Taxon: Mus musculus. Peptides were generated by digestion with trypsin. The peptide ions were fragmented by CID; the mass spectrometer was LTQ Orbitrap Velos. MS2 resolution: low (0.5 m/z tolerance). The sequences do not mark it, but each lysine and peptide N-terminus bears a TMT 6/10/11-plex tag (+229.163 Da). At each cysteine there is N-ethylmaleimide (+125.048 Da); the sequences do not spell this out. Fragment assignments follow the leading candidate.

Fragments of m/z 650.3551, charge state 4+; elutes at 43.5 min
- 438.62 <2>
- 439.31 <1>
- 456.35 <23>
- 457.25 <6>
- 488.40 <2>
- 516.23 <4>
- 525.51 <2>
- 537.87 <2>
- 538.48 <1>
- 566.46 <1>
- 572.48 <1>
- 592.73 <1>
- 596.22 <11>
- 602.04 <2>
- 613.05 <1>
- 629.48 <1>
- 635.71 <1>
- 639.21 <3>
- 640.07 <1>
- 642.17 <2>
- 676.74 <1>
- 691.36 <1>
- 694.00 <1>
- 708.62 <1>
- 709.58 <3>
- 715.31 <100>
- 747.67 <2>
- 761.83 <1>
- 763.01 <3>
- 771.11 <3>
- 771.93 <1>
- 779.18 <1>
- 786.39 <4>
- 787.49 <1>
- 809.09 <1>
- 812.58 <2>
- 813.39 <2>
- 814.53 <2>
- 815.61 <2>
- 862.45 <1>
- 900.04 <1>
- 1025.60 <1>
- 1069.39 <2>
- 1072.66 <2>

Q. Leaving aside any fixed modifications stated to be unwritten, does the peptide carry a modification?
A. None.

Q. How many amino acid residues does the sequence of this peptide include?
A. 21 amino acid residues.

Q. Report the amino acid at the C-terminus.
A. R, that is, arginine.

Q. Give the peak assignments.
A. 456.35 = y4 | 457.25 = y4 13C | 525.51 = b12+++ | 537.87 = b7++ | 596.22 = b14+++ | 709.58 = b11++ | 715.31 = b17+++ | 763.01 = y14++ | 813.39 = y7

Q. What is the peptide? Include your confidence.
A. DREFVVVGATNRPDELDPALR, probability 99%

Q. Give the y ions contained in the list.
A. y4, y7 and y14.

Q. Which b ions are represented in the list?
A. b7, b11, b12, b14 and b17.

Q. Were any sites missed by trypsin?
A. missed=1; after R2.

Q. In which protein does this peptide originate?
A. ATPase family gene 2 protein homolog B (Afg2b, A0A7N9VSG0), residues 330 to 350.